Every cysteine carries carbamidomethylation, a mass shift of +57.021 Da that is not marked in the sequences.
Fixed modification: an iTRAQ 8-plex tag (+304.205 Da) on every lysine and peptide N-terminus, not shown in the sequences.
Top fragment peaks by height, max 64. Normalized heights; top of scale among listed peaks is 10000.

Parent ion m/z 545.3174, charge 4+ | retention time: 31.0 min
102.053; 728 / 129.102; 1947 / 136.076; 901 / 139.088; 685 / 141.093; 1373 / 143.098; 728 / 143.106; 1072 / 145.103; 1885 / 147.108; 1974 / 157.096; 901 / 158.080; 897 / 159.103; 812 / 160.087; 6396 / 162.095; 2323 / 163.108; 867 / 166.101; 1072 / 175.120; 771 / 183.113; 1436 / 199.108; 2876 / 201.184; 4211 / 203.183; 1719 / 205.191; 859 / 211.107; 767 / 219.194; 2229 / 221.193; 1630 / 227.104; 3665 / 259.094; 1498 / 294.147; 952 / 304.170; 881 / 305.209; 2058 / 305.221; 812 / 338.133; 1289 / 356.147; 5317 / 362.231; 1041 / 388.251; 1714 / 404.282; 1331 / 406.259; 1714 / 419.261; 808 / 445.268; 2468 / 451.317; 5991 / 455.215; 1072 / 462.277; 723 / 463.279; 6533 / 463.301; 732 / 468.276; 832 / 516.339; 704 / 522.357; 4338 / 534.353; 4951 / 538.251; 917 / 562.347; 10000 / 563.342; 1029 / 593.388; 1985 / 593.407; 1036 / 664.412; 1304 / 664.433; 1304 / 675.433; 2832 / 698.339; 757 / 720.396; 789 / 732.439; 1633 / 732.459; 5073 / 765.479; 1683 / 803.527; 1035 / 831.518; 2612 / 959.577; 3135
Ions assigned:
| m/z | ion |
|---|---|
| 451.317 | y1 |
| 522.357 | y2 |
| 593.388 | y3 |
| 664.433 | y4 |
| 765.479 | y5 |
| 406.259 | b1 |
| 463.279 | b2 |
| 562.347 | b3 |
| 675.433 | b4 |
| 732.459 | b5 |
| 831.518 | b6 |
| 959.577 | b7 |
| 445.268 | b2-H2O |
| 534.353 | a3 |
| 803.527 | a6 |
| 129.102 | internal GV-CO |
| 157.096 | internal GV |
| 199.108 | internal PE-CO |
| 227.104 | internal PE |
| 259.094 | internal EE |
| 338.133 | internal PEE-H2O |
| 356.147 | internal PEE |
| 455.215 | internal PEEV |
| 305.209 | whole tag |
Peptide call: TGVIGVQPEEVTAAAK
Estimated confidence: 0.99
Calculated mass: 2177.2517 Da
Precursor error: -5.1 ppm
Share of listed intensity explained: 59%
Cleavages seen: 12 of 15
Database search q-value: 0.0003
Protein match: Deubiquitinating protein VCPIP1 (Vcpip1, Q8CDG3)
Position in protein: 442-457
Measured neutral mass: 2177.240 Da
Residues the ladder does not order: P8-V11

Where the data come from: The material is from Mus musculus. Experimental condition: material: cultured fibroblast cells; time: 24 h treatment; medium: DMEM with 10% fetal bovine serum; mixed in run: normal NIH-3T3 and Ras-transformed NIH-3T3 cells treated with vehicle (DMSO), geldanamycin, PU-H71 or pochoxime A. The protease here was trypsin. Acquisition instrument: TripleTOF 5600.